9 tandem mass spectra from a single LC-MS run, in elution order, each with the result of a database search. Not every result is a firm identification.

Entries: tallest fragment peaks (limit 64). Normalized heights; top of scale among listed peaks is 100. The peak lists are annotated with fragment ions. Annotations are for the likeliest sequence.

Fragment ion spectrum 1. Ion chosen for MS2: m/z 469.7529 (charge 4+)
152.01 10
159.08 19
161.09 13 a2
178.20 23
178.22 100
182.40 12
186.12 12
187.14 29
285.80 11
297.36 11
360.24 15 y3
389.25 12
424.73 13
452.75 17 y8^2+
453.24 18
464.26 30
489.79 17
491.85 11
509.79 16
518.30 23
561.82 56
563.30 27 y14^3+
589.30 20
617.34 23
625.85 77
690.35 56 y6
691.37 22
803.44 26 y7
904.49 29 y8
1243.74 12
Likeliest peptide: STGKENK(gg)ITITNDKGR (tentative); STGK(gg)ENKITITNDKGR (tentative)

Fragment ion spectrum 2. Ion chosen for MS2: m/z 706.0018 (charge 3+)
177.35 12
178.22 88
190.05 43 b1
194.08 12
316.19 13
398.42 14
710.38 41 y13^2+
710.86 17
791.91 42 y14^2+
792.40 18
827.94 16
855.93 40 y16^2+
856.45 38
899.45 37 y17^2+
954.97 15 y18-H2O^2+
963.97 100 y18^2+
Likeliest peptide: (ac)-M(ox)ESGAYGAAK(gg)AGGSFDLRR (good)
Mods: acetylation on the N-terminus, oxidation on M1 and a diglycine remnant of ubiquitin on K10
Elemental formula: C88H138N28O31S
Theoretical neutral mass: 2114.9804 Da
Error: +1.5 ppm
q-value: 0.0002
Protein match: Synaptogyrin-2 (SYNGR2, O43760)
Residues: 1-19
Organism: Homo sapiens

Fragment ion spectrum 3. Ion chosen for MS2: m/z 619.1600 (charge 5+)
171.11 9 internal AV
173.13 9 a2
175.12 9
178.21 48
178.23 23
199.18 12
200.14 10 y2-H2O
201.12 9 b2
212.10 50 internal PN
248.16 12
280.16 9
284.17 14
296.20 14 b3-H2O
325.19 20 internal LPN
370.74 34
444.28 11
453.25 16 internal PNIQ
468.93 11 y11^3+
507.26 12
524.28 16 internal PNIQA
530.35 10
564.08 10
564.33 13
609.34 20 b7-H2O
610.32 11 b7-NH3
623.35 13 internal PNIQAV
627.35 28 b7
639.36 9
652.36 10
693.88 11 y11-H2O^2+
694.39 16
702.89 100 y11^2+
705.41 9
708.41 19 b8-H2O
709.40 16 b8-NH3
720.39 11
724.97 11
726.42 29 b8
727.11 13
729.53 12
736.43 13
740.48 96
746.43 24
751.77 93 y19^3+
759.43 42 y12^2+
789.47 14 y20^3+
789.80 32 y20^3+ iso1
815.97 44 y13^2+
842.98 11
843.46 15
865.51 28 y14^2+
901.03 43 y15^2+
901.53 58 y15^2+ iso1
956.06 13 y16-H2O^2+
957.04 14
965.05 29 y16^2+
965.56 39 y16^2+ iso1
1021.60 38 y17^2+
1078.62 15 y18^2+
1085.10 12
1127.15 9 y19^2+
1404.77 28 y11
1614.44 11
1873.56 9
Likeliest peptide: VTIAQGGVLPNIQAVLLPKK(gg)TESHHKAK (speculative); VTIAQGGVLPNIQAVLLPK(gg)KTESHHKAK (speculative); VTIAQGGVLPNIQAVLLPKKTESHHK(gg)AK (speculative); VTIAQGGVLPNIQAVLLPKKTESHHKAK(gg) (speculative)

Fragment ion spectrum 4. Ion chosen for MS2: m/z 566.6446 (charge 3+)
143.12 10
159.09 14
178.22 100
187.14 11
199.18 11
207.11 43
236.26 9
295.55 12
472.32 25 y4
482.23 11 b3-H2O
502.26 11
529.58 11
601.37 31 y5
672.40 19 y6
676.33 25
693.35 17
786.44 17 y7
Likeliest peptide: EQK(gg)LGLENAEALIR (good)
Mods: a diglycine remnant of ubiquitin on K3
Elemental formula: C72H124N22O25
Theoretical neutral mass: 1696.9108 Da
Error: +0.7 ppm
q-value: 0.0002
Protein match: RNA-binding protein RO60 (RO60, P10155)
Residues: 50-63
Organism: Homo sapiens

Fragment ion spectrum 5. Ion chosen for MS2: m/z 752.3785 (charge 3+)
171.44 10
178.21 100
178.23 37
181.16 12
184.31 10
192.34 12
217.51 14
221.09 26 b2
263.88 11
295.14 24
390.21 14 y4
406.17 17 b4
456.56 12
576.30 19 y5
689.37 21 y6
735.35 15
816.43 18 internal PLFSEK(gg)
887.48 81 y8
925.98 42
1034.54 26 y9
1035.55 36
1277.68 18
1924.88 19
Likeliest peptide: YGGQPLFSEK(gg)FPTLWSGAR (good)
Mods: a diglycine remnant of ubiquitin on K10
Elemental formula: C105H151N27O29
Theoretical neutral mass: 2254.1171 Da
Error: -1.5 ppm
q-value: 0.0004
Protein match: Heterogeneous nuclear ribonucleoprotein U-like protein 2 (HNRNPUL2, Q1KMD3)
Residues: 264-282
Organism: Homo sapiens

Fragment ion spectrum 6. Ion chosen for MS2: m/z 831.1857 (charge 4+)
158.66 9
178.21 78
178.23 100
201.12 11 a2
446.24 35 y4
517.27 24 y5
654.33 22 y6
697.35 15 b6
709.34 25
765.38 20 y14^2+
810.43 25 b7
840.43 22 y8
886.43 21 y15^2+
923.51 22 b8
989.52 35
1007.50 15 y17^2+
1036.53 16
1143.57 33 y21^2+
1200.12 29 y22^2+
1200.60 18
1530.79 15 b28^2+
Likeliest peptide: DIKPENLLLGSAGELK(gg)IADFGWSVHAPSSR (good)
Mods: a diglycine remnant of ubiquitin on K16
Elemental formula: C148H233N41O46
Theoretical neutral mass: 3320.7153 Da
Error: -0.5 ppm
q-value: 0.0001
Protein match: Aurora kinase A (AURKA, O14965)
Residues: 256-285
Organism: Homo sapiens

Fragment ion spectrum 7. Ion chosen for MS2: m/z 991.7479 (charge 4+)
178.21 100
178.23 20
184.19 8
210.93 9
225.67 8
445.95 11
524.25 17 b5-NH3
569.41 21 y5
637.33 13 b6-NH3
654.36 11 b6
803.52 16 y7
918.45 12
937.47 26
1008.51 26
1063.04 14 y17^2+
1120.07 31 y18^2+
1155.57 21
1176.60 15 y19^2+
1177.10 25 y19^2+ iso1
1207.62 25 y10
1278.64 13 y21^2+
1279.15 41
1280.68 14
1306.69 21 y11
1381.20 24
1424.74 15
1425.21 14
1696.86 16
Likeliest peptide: QALNNLQSTFSGFGFINSENVFK(gg)VC(cam)DEPHPLLVK (good)
Mods: a diglycine remnant of ubiquitin on K23 and carbamidomethylation on C25
Elemental formula: C178H271N47O54S
Theoretical neutral mass: 3962.9625 Da
Error: -0.0 ppm
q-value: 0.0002
Protein match: Replication factor C subunit 2 (RFC2, P35250)
Residues: 231-264
Organism: Homo sapiens

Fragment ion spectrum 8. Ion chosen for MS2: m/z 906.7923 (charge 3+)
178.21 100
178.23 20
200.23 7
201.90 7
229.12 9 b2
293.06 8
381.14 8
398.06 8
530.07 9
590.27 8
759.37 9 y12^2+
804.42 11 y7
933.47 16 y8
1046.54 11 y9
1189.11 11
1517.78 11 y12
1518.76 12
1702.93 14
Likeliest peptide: LDNSSSGASVVAIDNK(gg)IEQAMDLVK (tentative)

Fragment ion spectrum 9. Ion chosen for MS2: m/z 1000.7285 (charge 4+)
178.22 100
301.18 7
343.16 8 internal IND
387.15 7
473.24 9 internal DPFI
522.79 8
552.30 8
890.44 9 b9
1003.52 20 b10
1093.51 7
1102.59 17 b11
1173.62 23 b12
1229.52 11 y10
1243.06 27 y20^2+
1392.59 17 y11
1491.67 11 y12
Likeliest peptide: AAFNSGKVDIVAINDPFIDLNYMVYM(ox)FQYDSTHGK (tentative)

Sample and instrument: organism=Homo sapiens. Sample conditions: strain: HEK293T; material: cells; genotype: mysterin RING finger and RZ finger mutant (H4014N/H4509A) overexpression; extract: K-ε-GG ubiquitin remnant peptide enrichment. Protein cleavage by trypsin. The mass spectrometer used was Orbitrap Fusion Lumos, with HCD as the fragmentation method.